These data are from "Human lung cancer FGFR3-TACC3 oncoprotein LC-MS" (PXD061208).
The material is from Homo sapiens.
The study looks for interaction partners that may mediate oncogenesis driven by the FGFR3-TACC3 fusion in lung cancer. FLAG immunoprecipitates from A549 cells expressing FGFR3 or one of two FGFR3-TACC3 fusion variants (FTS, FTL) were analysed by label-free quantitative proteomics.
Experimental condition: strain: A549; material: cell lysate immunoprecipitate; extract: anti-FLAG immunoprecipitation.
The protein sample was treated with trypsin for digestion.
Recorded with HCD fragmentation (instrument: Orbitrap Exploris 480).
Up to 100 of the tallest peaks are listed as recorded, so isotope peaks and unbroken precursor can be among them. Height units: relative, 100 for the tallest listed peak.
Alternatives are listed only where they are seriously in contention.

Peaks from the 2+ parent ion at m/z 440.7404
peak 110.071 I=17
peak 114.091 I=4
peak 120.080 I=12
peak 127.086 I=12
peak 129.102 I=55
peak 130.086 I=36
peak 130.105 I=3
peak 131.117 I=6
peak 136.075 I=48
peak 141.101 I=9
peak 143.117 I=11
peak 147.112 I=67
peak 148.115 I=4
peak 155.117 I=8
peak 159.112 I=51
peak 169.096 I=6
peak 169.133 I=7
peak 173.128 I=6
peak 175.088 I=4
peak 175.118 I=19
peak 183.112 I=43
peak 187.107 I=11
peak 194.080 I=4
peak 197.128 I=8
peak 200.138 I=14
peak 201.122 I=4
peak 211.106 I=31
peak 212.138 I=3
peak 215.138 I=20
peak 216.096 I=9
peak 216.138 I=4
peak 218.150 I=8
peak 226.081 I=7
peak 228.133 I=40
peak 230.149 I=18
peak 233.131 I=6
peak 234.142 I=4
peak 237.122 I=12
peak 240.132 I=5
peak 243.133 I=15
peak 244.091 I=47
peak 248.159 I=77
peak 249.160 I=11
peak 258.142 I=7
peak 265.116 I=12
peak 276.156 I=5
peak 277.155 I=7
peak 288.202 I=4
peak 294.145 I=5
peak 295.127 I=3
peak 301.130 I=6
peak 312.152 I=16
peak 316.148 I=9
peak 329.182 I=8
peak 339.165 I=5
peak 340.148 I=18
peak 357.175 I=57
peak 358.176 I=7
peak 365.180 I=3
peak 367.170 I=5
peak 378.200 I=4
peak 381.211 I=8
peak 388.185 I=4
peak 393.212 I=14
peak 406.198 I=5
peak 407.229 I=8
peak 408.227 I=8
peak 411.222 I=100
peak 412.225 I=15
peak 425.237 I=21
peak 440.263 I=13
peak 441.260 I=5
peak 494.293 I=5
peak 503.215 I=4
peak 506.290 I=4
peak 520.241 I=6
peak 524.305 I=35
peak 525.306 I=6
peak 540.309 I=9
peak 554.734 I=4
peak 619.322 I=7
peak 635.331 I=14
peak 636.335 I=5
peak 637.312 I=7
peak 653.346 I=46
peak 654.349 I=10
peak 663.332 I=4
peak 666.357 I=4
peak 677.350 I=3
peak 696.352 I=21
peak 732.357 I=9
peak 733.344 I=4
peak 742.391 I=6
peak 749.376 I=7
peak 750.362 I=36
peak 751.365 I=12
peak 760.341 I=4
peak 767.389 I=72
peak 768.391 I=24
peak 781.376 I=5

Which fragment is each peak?
147.112 → y1+ +K
248.159 → y2+ +T
411.222 → y3+ +Y
524.305 → y4+ +I
653.346 → y5+ +E
767.389 → y6+ +N
228.133 → b2+ +LN
357.175 → b3+ +E
129.102 → y1-H2O+
130.086 → y1-NH3+
230.149 → y2-H2O+
393.212 → y3-H2O+
506.290 → y4-H2O+
635.331 → y5-H2O+
749.376 → y6-H2O+
750.362 → y6-NH3+
211.106 → b2-NH3+
339.165 → b3-H2O+
340.148 → b3-NH3+
200.138 → a2+
329.182 → a3+
215.138 → int(EI-CO)
216.096 → int(NE-CO)
226.081 → int(NE-H2O)
237.122 → int(YT-CO)
243.133 → int(EI)
244.091 → int(NE)
249.160 → int(IY-CO)
265.116 → int(YT)
277.155 → int(IY)
378.200 → int(IYT)
388.185 → int(EIY-H2O)
406.198 → int(EIY)
520.241 → int(NEIY)
136.075 → immonium Y
130.105 → y1-H2O+ iso1
148.115 → y1+ iso1
358.176 → b3+ iso1
412.225 → y3+ iso1
525.306 → y4+ iso1
636.335 → y5-H2O+ iso1
654.349 → y5+ iso1
751.365 → y6-NH3+ iso1
768.391 → y6+ iso1

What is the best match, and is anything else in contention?
LNEIYTK
Confidence: almost certain

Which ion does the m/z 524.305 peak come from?
The peak at m/z 524.305 is the ion y4+, which here means the last 4 residues (IYTK), charge 1+.